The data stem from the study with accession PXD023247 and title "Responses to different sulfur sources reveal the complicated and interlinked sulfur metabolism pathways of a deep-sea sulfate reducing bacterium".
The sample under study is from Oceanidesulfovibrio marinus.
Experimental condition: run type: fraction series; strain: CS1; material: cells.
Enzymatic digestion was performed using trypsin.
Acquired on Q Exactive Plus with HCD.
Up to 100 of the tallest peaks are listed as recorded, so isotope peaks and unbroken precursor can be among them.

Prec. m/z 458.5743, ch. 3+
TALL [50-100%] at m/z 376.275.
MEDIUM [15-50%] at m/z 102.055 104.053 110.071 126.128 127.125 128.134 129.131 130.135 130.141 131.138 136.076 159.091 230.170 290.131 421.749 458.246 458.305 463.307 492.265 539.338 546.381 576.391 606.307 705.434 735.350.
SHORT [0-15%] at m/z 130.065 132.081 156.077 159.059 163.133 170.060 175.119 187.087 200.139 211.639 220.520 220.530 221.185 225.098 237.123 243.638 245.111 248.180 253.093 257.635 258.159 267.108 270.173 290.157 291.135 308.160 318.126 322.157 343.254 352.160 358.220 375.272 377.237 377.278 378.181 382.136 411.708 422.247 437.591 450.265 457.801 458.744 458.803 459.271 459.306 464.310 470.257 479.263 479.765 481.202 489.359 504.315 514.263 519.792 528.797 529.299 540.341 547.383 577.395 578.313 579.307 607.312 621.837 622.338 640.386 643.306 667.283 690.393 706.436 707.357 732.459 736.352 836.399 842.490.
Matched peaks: 376.28 (y1); 463.31 (y2); 104.05 (immonium M); 576.39 (y3); 159.09 (immonium W); 290.13 (a2); 230.17 (tag ion); 102.06 (immonium E); 705.43 (y4); 110.07 (immonium H); 129.13 (reporter); 421.75 (y5++); 130.14 (reporter); 128.13 (reporter); 126.13 (reporter); 127.13 (reporter); 130.14 (reporter); 131.14 (reporter); 479.26 (y6++); 621.84 (y8++); 528.80 (y7++); 253.09 (int. DH); 377.28 (y1 M+1); 318.13 (b2); 481.20 (int. VDHE); 422.25 (y5++ M+1); 352.16 (int. VDH); 382.14 (int. DHE); 577.40 (y3 M+1); 267.11 (int. HE); 529.30 (y7++ M+1); 706.44 (y4 M+1); 470.26 (y6-H2O++); 519.79 (y7-H2O++); 622.34 (y8++ M+1); 464.31 (y2 M+1); 479.77 (y6++ M+1); 842.49 (y5); 291.14 (a2 M+1); 225.10 (int. DH-CO)
Top candidate: MWVDHELSK(+229.16), probability 0.99
Mods: a TMT 6/10/11-plex tag on K9
Chemical formula: C59[13C]4H97N14[15N]O17S
Intensity explained: 56%
Cleavages seen: 8 of 8
Source protein: Alkyl hydroperoxide reductase C (DQK91_16965, A0A6P1ZCI2)